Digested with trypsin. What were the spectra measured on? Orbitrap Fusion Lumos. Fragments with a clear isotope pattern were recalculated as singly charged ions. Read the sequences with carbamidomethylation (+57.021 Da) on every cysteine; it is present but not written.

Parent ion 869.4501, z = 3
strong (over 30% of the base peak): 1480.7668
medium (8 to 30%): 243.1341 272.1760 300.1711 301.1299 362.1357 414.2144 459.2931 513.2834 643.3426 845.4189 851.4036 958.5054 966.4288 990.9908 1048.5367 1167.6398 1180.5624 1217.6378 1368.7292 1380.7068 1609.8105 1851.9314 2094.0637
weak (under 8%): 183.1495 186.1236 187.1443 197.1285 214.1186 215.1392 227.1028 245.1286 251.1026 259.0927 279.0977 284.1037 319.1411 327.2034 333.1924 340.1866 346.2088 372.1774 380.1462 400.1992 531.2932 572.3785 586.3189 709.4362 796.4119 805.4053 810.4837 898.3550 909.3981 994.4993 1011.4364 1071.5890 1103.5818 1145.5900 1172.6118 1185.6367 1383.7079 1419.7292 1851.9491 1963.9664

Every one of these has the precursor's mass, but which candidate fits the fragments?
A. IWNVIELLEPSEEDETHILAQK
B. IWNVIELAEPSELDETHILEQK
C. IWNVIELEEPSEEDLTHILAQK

C fits best. Matches (b and y ions) = 11 for A, 7 for B and 16 for C.

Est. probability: 99%
Fragment matches: 186.12 [int. NV-CO] | 187.14 [int. LT-CO] | 197.13 [int. LT-H2O] | 214.12 [int. NV] | 215.14 [int. LT] | 227.10 [int. EP] | 243.13 [int. IE] | 259.09 [int. EE] | 272.18 [a_2+] | 300.17 [b_2+] | 301.13 [int. WN] | 327.20 [int. NVI] | 346.21 [y_3+] | 372.18 [int. ELE] | 400.20 [int. WNV] | 414.21 [b_3+] | 459.29 [y_4+] | 513.28 [b_4+] | 572.38 [y_5+] | 709.44 [y_6+] | 805.41 [y_14++] | 810.48 [y_7+] | 990.99 [y_17++] | 1167.64 [y_10+] | 1383.71 [y_12+] | 1480.77 [y_13+] | 1609.81 [y_14+] | 1851.93 [y_16+] | 1963.97 [y_17-NH3+] | 2094.06 [y_18+]